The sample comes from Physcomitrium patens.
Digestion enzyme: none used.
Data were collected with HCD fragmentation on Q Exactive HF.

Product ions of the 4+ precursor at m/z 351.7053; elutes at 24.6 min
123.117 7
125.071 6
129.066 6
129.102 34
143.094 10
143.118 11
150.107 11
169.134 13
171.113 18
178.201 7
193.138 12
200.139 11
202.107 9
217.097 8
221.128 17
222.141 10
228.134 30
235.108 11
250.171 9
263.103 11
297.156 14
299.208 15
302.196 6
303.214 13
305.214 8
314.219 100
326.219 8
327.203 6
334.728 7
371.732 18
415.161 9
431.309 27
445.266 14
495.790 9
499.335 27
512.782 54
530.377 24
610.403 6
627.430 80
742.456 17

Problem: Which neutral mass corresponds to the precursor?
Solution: (m/z − 1.00728) × 4 = 1402.792 Da.

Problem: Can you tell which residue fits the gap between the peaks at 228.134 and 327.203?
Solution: Gap 99.069: valine (V), residue mass 99.068.

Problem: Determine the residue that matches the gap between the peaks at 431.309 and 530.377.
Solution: Measured gap 99.068 versus residue mass 99.068: a match to valine (V).

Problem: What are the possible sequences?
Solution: VAGVSTFDPVKRK (99%)

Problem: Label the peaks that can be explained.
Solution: 303.214 -> y2, 431.309 -> y3, 530.377 -> y4, 627.430 -> y5, 314.219 -> y5(2+), 742.456 -> y6, 371.732 -> y6(2+), 445.266 -> y7(2+), 495.790 -> y8(2+), 171.113 -> b2, 228.134 -> b3, 327.203 -> b4, 129.102 -> y1-H2O, 610.403 -> y5-NH3, 143.118 -> a2, 200.139 -> a3, 299.208 -> a4, 129.066 -> internal AG, 235.108 -> internal FD-CO, 263.103 -> internal FD

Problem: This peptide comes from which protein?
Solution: Ultraviolet-B-repressible protein (LOC112284044, A0A7I4EAW8), residues 116 to 128; it is shared, with other genes numbering 2.

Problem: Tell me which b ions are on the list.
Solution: b2, b3 and b4.

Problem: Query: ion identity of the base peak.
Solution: m/z 314.219 = y5(2+); the last 5 residues (PVKRK), charge 2+.

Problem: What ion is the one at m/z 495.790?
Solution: The peak at m/z 495.790 is y8(2+): the last 8 residues (TFDPVKRK), charge 2+.